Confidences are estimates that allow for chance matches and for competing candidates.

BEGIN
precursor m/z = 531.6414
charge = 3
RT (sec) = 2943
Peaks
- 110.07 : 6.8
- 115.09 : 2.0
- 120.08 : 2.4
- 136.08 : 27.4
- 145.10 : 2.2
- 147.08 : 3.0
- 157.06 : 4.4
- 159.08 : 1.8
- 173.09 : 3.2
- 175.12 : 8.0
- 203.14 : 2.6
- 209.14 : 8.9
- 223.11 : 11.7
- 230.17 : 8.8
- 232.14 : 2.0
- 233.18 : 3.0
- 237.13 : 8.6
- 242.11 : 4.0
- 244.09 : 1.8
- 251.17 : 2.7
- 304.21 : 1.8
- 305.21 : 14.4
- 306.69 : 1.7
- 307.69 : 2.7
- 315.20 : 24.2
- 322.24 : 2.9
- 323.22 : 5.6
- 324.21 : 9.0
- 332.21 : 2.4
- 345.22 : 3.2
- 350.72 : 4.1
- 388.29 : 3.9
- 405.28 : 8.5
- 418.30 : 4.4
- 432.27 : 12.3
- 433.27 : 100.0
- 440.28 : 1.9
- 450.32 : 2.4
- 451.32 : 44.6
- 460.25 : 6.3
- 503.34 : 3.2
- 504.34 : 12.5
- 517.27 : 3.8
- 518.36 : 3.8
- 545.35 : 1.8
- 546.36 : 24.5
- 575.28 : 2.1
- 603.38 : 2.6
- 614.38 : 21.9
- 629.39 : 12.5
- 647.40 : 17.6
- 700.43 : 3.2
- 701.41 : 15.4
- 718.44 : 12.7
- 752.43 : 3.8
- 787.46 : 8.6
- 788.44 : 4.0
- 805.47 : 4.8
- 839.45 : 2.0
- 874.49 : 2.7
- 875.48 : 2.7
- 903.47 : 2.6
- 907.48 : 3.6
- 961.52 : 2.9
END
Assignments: y1 +K(tmtpro) (451.32), y2 +Y (614.38), y2(2+) (307.69), y3 +S (701.41), y4 +S (788.44), y5 +S (875.48), b1 +(tmtpro)-Q (433.27), b2 +I (546.36), b3 +T (647.40), b4 +A (718.44), b5 +S (805.47), b3-H2O (629.39), b4-H2O (700.43), b5-H2O (787.46), b6-H2O (874.49), b7-H2O (961.52), a1 (405.28), a2 (518.36), int. TA-CO (145.10), int. AS (159.08), int. TA (173.09), imm. Y (136.08), tag ion (305.21)
Putative peptide: (tmtpro)-QITASSSYK(tmtpro)
Est. probability: 0.99
Chemical formula: C58[13C]14H119N13[15N]4O22
Calculated monoisotopic mass: 1591.9067 Da
Mass error: -2.7 ppm
Cleavages seen: 8 of 8
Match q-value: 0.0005
From protein: Lactadherin (MFGE8, Q08431)
Protein positions: 245-253

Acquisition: organism=Homo sapiens. Enzyme used for proteolysis: trypsin. Measured on Orbitrap Exploris 480 (HCD).